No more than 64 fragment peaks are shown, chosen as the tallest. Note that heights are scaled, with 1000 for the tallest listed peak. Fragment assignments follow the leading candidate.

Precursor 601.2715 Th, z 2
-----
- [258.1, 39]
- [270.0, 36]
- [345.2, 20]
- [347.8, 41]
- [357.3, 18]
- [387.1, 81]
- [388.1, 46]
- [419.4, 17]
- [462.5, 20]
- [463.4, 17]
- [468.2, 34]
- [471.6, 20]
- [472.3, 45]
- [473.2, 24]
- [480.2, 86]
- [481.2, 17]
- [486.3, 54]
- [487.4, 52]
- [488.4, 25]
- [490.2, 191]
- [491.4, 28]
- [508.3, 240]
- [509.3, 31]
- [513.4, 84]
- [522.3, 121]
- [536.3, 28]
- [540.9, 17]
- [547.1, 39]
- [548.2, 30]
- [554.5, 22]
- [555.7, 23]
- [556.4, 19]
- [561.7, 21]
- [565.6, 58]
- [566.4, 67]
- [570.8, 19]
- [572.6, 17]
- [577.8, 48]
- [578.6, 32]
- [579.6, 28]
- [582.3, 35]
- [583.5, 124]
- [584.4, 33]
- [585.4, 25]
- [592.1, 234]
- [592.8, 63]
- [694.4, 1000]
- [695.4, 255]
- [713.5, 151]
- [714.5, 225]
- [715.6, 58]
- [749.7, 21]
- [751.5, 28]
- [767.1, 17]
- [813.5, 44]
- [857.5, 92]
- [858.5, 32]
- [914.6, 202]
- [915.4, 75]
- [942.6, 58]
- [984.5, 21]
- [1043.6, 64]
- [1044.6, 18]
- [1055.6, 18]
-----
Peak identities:
345.2: b4
347.8: y6 2+
468.2: y4
480.2: a5
490.2: b5-H2O
491.4: b5-H2O isotope
508.3: b5
509.3: b5 isotope
513.4: y9-H2O 2+
522.3: y9 2+
592.1: precursor-H2O 2+
694.4: y6
695.4: y6 isotope
857.5: y7
858.5: y7 isotope
914.6: y8
915.4: y8 isotope
984.5: b9
1043.6: y9
1044.6: y9 isotope
Matches:
1) ASEGYPESYAK	99%
Modified residues: none
Molecular formula: C53H76N12O20
Intensity explained: 60%
Backbone bonds with an ion: 6 of 10
Protein match: Phosphoribosylamine--glycine ligase (purD, P12039)
Neutral mass: 1200.528 Da
Specificity: one end was not made by the enzyme

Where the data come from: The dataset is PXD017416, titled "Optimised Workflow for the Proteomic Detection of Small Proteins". Sample species: Bacillus subtilis subsp. subtilis str. 168. Conditions of this sample: strain: 168 trp+; material: cells (intracellular proteins); extract: Lys-C digest; method: LTQ Orbitrap Elite, CID. Fragmented using CID. Low-resolution MS/MS; allow 0.5 m/z on fragment masses.